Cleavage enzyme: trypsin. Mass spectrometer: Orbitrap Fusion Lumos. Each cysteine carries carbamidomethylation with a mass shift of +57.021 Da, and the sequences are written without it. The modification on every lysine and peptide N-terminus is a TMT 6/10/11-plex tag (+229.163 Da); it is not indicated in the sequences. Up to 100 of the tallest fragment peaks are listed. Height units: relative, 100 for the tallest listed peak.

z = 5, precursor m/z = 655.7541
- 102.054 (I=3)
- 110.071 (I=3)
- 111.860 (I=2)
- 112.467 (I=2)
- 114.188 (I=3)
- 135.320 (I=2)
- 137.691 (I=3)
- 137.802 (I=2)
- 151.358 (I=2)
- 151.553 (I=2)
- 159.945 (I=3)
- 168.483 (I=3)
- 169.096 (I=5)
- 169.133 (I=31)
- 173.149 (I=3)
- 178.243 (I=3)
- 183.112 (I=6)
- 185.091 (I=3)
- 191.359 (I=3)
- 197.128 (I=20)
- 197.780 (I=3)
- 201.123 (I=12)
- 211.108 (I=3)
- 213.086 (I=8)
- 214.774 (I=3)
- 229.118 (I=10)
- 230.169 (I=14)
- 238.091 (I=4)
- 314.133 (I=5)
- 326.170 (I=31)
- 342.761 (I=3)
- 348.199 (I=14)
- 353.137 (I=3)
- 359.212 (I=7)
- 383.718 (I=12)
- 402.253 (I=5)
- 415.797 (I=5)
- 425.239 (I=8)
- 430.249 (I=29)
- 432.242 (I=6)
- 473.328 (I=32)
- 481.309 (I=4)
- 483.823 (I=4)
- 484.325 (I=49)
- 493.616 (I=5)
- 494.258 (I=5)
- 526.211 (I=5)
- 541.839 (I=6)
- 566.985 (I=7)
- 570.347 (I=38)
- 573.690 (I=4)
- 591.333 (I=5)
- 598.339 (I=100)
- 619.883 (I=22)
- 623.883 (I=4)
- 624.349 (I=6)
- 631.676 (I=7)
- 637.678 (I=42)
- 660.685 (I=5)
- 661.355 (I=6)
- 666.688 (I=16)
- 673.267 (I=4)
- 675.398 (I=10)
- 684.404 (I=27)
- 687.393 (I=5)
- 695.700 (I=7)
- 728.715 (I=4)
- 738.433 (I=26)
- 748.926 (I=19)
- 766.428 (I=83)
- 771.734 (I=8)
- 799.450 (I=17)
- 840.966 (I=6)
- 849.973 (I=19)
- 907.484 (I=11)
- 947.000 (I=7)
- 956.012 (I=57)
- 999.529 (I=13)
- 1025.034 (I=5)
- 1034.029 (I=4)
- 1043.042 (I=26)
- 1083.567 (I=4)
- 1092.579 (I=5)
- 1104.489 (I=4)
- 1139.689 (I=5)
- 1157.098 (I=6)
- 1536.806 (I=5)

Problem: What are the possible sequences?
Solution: {"EAPAPAPVEVSSPDTTEEVGDHKPK": "very high"}

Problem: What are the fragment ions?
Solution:
102.054  imm E
110.071  imm H
169.096  int(AP)
169.133  int(PV-CO)
185.091  int(SP)
197.128  int(PV)
201.123  int(VE-CO)
211.108  int(VE-H2O)
213.086  int(PD)
229.118  int(VE)
230.169  tag ion
314.133  int(PDT)
326.170  int(PVE)
359.212  b1
402.253  a2
415.797  y3^2+
425.239  int(PVEV)
430.249  b2
473.328  y2
484.325  y4^2+
494.258  int(PAPVE)
541.839  y5^2+
566.985  y11^3+
570.347  y6^2+
598.339  b4
619.883  y7^2+
637.678  y13^3+
666.688  y14^3+
673.267  int(PDTTEE)
675.398  y8-H2O^2+
684.404  y8^2+
695.700  y15^3+
728.715  y16^3+
738.433  a6
748.926  y9^2+
766.428  b6
771.734  y17^3+
799.450  y10^2+
840.966  y11-H2O^2+
849.973  y11^2+
907.484  y12^2+
947.000  y13-H2O^2+
956.012  y13^2+
999.529  y14^2+
1043.042  y15^2+
1083.567  y16-H2O^2+
1092.579  y16^2+
1139.689  y6
1157.098  y17^2+

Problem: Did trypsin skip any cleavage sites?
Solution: Missed sites: 0.